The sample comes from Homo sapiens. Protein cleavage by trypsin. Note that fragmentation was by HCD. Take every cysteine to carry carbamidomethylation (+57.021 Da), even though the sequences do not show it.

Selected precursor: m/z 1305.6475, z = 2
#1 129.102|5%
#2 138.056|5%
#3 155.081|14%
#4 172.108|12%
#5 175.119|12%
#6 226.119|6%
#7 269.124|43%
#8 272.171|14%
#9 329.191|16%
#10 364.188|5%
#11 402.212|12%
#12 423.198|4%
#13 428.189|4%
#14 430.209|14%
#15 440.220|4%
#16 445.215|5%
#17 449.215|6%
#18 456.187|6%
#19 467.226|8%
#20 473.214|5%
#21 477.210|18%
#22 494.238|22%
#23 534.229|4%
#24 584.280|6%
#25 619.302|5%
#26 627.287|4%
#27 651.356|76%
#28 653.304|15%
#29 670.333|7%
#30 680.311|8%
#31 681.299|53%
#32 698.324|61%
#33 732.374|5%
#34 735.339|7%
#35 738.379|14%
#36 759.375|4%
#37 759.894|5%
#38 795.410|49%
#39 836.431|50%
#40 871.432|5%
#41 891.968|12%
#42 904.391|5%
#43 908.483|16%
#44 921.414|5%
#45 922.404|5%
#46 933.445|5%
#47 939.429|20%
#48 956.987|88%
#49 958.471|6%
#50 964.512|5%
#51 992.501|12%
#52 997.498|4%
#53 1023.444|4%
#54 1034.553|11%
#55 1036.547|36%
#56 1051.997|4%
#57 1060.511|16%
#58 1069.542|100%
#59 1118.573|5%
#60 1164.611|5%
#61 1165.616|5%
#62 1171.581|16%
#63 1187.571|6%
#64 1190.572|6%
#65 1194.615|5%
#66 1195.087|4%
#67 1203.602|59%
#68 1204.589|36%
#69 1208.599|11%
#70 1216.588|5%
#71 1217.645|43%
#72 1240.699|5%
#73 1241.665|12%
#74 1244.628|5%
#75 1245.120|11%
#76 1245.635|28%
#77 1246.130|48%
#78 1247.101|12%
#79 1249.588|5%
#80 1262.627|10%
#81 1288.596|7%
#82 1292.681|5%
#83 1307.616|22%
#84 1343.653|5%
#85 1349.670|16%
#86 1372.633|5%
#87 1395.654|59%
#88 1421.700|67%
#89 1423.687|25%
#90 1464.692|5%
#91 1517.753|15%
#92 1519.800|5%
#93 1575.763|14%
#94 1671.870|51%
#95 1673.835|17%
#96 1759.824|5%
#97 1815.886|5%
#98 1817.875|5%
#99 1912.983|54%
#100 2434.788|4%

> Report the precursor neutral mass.
Applying (m/z − 1.00728) × 2 yields 2609.280 Da.

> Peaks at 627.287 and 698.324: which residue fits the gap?
Delta = 71.037; match: alanine (A) (residue mass 71.037).

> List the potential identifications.
GFPGNPGAPGSPGPAGQQGAIGSPGPAGPR (almost certain)

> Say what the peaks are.
m/z 1069.542: y25^2
m/z 956.987: y22^2
m/z 651.356: y7
m/z 698.324: b8
m/z 1203.602: y28^2
m/z 1912.983: y22
m/z 681.299: b8-NH3
m/z 1671.870: y19
m/z 836.431: y19^2
m/z 795.410: y9
m/z 269.124: PGN internal
m/z 1036.547: y12
m/z 494.238: PGNPGA internal
m/z 939.429: b11
m/z 908.483: y10
m/z 329.191: y3
m/z 1349.670: y15
m/z 1517.753: y17
m/z 738.379: y8
m/z 155.081: PG internal
m/z 272.171: y2
m/z 175.119: y1
m/z 992.501: y23^2
m/z 467.226: PGAPGS internal
m/z 680.311: b8-H2O
m/z 670.333: a8
m/z 226.119: PGA internal
m/z 456.187: b5-NH3
m/z 1190.572: b14
m/z 871.432: y20-NH3^2
m/z 1165.616: y13+i
m/z 921.414: b11-H2O
m/z 1164.611: y13
m/z 1815.886: b21
m/z 1292.681: y14
m/z 922.404: b11-NH3
m/z 473.214: b5
m/z 1194.615: y28-H2O^2
m/z 423.198: PGNPG internal
m/z 1195.087: y28-NH3^2
m/z 627.287: b7

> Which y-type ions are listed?
y1, y2, y3, y7, y8, y9, y10, y12, y13, y14, y15, y17, y19, y22, y23, y25 and y28.

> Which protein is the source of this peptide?
Collagen alpha-1(III) chain (COL3A1, P02461), residues 1110 to 1139.